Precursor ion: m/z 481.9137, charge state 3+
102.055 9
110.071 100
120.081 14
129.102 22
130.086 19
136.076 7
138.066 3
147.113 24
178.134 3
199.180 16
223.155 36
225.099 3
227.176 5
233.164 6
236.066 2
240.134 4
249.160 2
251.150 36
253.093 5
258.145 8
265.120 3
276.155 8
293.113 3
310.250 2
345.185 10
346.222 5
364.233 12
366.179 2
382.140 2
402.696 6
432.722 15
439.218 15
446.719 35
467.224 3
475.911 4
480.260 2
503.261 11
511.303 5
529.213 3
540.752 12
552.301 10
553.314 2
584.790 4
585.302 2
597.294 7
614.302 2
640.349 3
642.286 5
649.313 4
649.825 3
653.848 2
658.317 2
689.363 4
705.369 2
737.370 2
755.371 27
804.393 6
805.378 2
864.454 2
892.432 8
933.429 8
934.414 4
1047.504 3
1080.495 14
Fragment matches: y1 +K = 147.113 | y2 +E = 276.155 | y3 +Y = 439.218 | y4 +I = 552.301 | y5 +H = 689.363 | y5^2+ = 345.185 | y6 +D = 804.393 | y6^2+ = 402.696 | y7 +E = 933.429 | y7^2+ = 467.224 | y8 +F = 1080.495 | y8^2+ = 540.752 | y9^2+ +I = 597.294 | b2 +HL = 251.150 | b3 +I = 364.233 | b4 +F = 511.303 | b5 +E = 640.349 | b6 +D = 755.371 | b7 +H = 892.432 | b7^2+ = 446.719 | b8^2+ +I = 503.261 | b9^2+ +Y = 584.790 | b10^2+ +E = 649.313 | y1-H2O = 129.102 | y1-NH3 = 130.086 | y2-H2O = 258.145 | b3-H2O = 346.222 | b6-H2O = 737.370 | a2 = 223.155 | p-H2O^3+ = 475.911 | int. LI-CO = 199.180 | int. DH-CO = 225.099 | int. LI = 227.176 | int. DH = 253.093 | int. YE-CO = 265.120 | int. YE = 293.113 | int. DHI = 366.179 | imm. E = 102.055 | imm. H = 110.071 | imm. F = 120.081 | imm. Y = 136.076
Sequences that fit: {"HLIFEDHIYEK": "very high"}
Elemental formula: C68H98N16O19
Calculated monoisotopic mass: 1442.7194 Da
Mass error: -0.1 ppm
Share of listed intensity explained: 87%
Bonds covered: 9 of 10
Protein match: Adrenodoxin, mitochondrial (FDX1, P10109)
Residues: 116-126
Species: Homo sapiens
Precursor neutral mass: 1442.719 Da
Stretches of unproven order: H1-L2

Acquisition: The sample analysed here came from Homo sapiens. These are HCD spectra.